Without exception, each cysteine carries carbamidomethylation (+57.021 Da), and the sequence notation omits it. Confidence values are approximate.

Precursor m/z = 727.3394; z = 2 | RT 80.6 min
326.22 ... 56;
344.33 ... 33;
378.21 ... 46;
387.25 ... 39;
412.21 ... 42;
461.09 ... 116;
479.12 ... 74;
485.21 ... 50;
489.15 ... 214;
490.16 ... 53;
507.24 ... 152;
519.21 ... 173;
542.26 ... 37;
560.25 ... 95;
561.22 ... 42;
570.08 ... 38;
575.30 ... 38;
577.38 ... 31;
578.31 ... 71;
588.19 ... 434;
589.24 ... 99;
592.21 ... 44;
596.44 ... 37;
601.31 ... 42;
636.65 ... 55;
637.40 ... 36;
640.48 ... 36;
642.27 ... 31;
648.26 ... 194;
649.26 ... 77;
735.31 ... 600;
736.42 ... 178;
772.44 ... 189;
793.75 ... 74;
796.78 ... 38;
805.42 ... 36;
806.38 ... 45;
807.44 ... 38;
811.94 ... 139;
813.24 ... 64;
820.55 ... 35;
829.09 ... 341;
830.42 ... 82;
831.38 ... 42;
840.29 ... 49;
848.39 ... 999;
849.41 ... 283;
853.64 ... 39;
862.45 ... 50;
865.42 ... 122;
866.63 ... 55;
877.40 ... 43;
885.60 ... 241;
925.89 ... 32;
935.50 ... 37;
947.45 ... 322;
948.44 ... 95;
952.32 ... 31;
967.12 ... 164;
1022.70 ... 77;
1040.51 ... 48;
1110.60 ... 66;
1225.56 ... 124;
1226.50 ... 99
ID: EVDYVLSEDQEK (confident, 99%)
Mods: none
Mass error: +1.5 ppm
Bond coverage: 7 of 11
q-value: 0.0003
Protein: XRE family transcriptional regulator (B9G79_17080, A0A1Z3NCF3)
Protein's organism: Bdellovibrio bacteriovorus
Neutral mass: 1452.664 Da
Stretches of unproven order: E1-V2, D9-K12
Fragment assignments:
ion	m/z
b3-H2O	326.22
y3-NH3	387.25
a4	479.12
b4-H2O	489.15
b4	507.24
y4	519.21
a5	578.31
b5-H2O	588.19
b5-H2O iso1	589.24
y5	648.26
y5 iso1	649.26
y6	735.31
y6 iso1	736.42
b7	806.38
y7-H2O	830.42
y7	848.39
y7 iso1	849.41
b8	935.50
y8	947.45
y8 iso1	948.44
y9	1110.60
y10	1225.56
y10 iso1	1226.50

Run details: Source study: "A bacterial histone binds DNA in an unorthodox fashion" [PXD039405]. Experimental condition: organism: Bdellovibrio bacteriovorus; material: cells; extract: sucrose gradient top fraction (soluble cytosolic proteins); method: LTQ Orbitrap Velos, CID, 120 min stepped gradient. enzyme=trypsin. The peptide ions were fragmented by CID. Low-resolution MS/MS; allow 0.5 m/z on fragment masses.